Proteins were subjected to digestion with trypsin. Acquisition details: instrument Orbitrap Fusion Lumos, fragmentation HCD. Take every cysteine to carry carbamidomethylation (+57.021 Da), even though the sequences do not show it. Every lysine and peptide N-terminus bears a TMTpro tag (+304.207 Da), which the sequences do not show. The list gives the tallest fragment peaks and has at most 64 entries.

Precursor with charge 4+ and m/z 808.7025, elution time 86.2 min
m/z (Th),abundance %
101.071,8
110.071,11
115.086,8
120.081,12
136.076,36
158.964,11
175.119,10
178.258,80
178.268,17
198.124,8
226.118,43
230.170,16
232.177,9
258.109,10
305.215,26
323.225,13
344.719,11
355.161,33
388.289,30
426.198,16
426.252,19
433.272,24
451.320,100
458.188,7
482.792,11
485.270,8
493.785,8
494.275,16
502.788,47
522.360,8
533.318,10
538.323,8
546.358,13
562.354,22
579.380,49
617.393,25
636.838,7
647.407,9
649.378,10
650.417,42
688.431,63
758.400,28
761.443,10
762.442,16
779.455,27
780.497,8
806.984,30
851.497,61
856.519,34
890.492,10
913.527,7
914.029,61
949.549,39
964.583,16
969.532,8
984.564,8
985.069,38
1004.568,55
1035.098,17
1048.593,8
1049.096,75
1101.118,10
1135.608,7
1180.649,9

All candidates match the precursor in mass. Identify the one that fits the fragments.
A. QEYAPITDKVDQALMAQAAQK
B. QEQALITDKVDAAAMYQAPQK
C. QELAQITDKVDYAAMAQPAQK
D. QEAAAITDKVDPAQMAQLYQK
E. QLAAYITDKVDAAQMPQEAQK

E, QLAAYITDKVDAAQMPQEAQK. Matched b and y ions per candidate: 4 for A, 3 for B, 4 for C, 3 for D and 20 for E.

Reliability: 99%
Peaks accounted for:
101.071	imm(Q)
136.076	imm(Y)
198.124	int. PQ-CO
226.118	int. PQ
258.109	int. QE
305.215	tag ion
355.161	int. PQE
426.198	int. PQEA
433.272	b_1
451.320	y_1
493.785	y_6-H2O²⁺
494.275	y_6-NH3²⁺
502.788	y_6²⁺
546.358	b_2
562.354	y_2-NH3
579.380	y_2
617.393	b_3
647.407	int. DKV
650.417	y_3
688.431	b_4
761.443	y_4-H2O
762.442	y_4-NH3
779.455	y_4
806.984	b_9²⁺
851.497	b_5
856.519	b_10²⁺
890.492	y_5-NH3
914.029	b_11²⁺
949.549	b_12²⁺
964.583	b_6
985.069	b_13²⁺
1004.568	y_6
1048.593	b_7-NH3
1049.096	b_14²⁺
1135.608	y_7
1180.649	b_8